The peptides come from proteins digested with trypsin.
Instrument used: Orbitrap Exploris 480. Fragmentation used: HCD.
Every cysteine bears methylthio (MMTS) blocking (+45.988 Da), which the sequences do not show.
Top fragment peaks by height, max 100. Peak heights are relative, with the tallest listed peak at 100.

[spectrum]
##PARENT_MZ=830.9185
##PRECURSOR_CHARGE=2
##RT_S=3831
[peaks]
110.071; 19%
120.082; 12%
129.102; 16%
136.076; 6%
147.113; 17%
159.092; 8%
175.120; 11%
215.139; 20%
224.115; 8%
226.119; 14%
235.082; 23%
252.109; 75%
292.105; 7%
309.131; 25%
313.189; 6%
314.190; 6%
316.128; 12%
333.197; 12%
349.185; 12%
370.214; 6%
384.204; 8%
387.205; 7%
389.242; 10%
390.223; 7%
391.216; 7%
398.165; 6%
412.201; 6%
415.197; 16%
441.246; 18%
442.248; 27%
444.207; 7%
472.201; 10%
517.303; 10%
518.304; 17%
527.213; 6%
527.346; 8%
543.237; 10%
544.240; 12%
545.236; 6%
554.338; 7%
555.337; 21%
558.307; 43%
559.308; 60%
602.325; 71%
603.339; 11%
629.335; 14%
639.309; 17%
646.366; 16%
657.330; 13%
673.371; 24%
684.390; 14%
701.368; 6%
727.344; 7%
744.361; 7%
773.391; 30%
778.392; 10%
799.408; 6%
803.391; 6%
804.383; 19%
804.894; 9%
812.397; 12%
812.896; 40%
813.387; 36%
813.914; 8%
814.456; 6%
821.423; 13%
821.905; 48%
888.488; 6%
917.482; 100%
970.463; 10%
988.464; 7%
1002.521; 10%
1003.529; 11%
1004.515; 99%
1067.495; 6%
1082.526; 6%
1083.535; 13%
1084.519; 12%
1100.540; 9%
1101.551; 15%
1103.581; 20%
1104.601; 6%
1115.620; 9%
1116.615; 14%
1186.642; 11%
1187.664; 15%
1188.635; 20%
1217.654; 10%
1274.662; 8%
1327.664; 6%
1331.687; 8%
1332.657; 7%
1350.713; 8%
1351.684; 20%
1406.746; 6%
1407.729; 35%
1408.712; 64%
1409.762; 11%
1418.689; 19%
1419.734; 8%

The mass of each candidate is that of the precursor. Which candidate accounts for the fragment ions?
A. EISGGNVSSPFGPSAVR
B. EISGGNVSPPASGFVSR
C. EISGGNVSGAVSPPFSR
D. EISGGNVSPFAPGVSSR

Answer: D

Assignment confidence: 0.99
Fragment annotation: 120.08 -> immonium F; 175.12 -> y(1); 215.14 -> a(2); 226.12 -> APG internal; 316.13 -> SGGN internal; 349.19 -> y(3); 444.21 -> b(5); 602.33 -> y(6); 639.31 -> b(7)-H2O; 657.33 -> b(7); 673.37 -> y(7); 744.36 -> b(8); 803.39 -> y(8)-NH3; 821.91 -> parent-H2O^2+; 917.48 -> y(9); 970.46 -> b(10)-H2O; 988.46 -> b(10); 1004.52 -> y(10); 1103.58 -> y(11); 1274.66 -> y(13); 1331.69 -> y(14); 1418.69 -> y(15)